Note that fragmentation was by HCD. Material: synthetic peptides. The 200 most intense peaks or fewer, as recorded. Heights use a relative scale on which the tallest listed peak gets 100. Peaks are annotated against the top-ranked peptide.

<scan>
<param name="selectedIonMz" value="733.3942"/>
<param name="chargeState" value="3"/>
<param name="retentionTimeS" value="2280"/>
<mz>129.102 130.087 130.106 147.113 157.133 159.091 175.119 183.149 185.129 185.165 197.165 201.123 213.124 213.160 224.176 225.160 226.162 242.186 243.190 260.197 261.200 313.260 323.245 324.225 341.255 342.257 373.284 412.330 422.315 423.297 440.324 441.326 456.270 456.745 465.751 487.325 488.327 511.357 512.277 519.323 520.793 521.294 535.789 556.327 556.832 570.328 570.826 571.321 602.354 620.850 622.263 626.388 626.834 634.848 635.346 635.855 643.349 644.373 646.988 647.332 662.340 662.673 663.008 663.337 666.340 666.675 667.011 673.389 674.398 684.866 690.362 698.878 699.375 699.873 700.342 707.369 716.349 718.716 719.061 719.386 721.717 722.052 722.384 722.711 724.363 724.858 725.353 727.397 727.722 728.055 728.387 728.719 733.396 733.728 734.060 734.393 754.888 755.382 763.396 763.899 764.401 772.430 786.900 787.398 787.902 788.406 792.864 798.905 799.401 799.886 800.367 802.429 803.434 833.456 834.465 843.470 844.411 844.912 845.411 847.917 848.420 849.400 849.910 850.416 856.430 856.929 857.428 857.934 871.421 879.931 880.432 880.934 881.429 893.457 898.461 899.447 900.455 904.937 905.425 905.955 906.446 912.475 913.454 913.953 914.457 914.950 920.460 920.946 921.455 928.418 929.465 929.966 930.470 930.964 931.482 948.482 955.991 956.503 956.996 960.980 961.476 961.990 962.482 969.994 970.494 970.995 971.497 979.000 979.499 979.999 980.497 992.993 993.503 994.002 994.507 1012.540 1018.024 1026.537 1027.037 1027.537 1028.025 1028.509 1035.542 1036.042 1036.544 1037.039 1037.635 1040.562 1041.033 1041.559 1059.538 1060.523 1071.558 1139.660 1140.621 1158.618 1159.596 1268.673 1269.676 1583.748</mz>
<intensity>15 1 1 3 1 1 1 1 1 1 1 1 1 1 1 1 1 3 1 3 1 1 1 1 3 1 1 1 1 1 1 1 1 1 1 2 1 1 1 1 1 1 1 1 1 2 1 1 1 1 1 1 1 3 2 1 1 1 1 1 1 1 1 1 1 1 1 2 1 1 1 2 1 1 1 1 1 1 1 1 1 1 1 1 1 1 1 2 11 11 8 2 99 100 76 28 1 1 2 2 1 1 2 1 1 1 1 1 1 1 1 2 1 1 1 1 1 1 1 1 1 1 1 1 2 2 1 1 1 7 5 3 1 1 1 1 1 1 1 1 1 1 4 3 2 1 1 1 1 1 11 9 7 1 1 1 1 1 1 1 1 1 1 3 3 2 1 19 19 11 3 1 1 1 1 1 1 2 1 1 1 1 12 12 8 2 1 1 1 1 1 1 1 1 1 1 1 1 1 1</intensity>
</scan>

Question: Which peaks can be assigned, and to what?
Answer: 733.73 precursor^3 iso1 | 733.40 precursor^3 | 734.06 precursor^3 iso2 | 734.39 precursor^3 iso3 | 979.50 y17^2 iso1 | 979.00 y17^2 | 129.10 y1-H2O | 1035.54 y18^2 | 1036.04 y18^2 iso1 | 980.00 y17^2 iso2 | 728.06 precursor-NH3^3 iso1 | 727.72 precursor-NH3^3 | 929.47 y16^2 | 929.97 y16^2 iso1 | 728.39 precursor-NH3^3 iso2 | 1036.54 y18^2 iso2 | 930.47 y16^2 iso2 | 879.93 y15^2 | 880.43 y15^2 iso1 | 913.45 b16^2 | 980.50 y17^2 iso3 | 242.19 b2 | 913.95 b16^2 iso1 | 260.20 y2 | 969.99 b17^2 | 970.49 b17^2 iso1 | 880.93 y15^2 iso2 | 341.26 b3 | 147.11 y1 | 634.85 b11^2 | 487.33 y4 | 728.72 precursor-NH3^3 iso3 | 856.43 b15^2 | 856.93 b15^2 iso1 | 1037.04 y18^2 iso3 | 673.39 y6 | 727.40 precursor-H2O^3 | 763.40 b13^2 | 971.00 b17^2 iso2 | 786.90 y13^2 | 914.46 b16^2 iso2 | 635.35 b11^2 iso1 | 802.43 y7 | 698.88 b12^2 | 763.90 b13^2 iso1 | 570.33 b10^2 | 1026.54 b18^2 | 844.41 y14^2 | 440.32 b4 | 844.91 y14^2 iso1 | 1027.04 b18^2 iso1 | 225.16 b2-NH3 | 930.96 y16^2 iso3 | 787.40 y13^2 iso1 | 520.79 b9^2 | 1027.54 b18^2 iso2 | 323.25 b3-H2O | 857.43 b15^2 iso2 | 224.18 b2-H2O | 1059.54 y9 | 570.83 b10^2 iso1 | 699.38 b12^2 iso1 | 971.50 b17^2 iso3 | 130.11 y1-H2O iso1 | 787.90 y13^2 iso2 | 881.43 y15^2 iso3 | 130.09 y1-NH3 | 904.94 b16-NH3^2 | 803.43 y7 iso1 | 674.40 y6 iso1 | 324.23 b3-NH3 | 602.35 y5 | 488.33 y4 iso1 | 845.41 y14^2 iso2 | 313.26 a3 | 764.40 b13^2 iso2 | 920.95 y16-NH3^2 | 961.48 b17-NH3^2 | 699.87 b12^2 iso2 | 521.29 b9^2 iso1 | 373.28 y3 | 342.26 b3 iso1 | 511.36 b5 | 243.19 b2 iso1 | 912.48 y8-H2O | 185.17 internal LV-CO | 412.33 a4 | 441.33 b4 iso1 | 871.42 y15-NH3^2 | 1268.67 b11 | 456.75 y8-H2O^2 | 754.89 b13-NH3^2 | 920.46 y16-H2O^2 | 261.20 y2 iso1 | 700.34 y12-NH3^2 | 690.36 b12-NH3^2 | 213.16 internal LV | 626.39 b6 | 1269.68 b11 iso1 | 847.92 b15-NH3^2 | 921.46 y16-NH3^2 iso1 | 465.75 y8^2 | 423.30 b4-NH3 | 512.28 b9-NH3^2 | 1018.02 b18-NH3^2 | 960.98 b17-H2O^2 | 857.93 b15^2 iso3 | 788.41 y13^2 iso3 | 848.42 b15-NH3^2 iso1 | 456.27 b8^2 | 422.32 b4-H2O | 226.16 b2-NH3 iso1

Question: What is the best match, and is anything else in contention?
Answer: {"KLVVADREEVEQEADNILK": "99%"}

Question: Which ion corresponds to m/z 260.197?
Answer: The signal at m/z 260.197 corresponds to y2, namely the last 2 residues (LK), charge 1+.

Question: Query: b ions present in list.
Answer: b2, b3, b4, b5, b6, b8, b9, b10, b11, b12, b13, b15, b16, b17 and b18.

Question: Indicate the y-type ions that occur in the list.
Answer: y1, y2, y3, y4, y5, y6, y7, y8, y9, y13, y14, y15, y16, y17 and y18.

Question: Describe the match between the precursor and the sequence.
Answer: Error in ppm: +0.8 (calculated m/z 733.3936).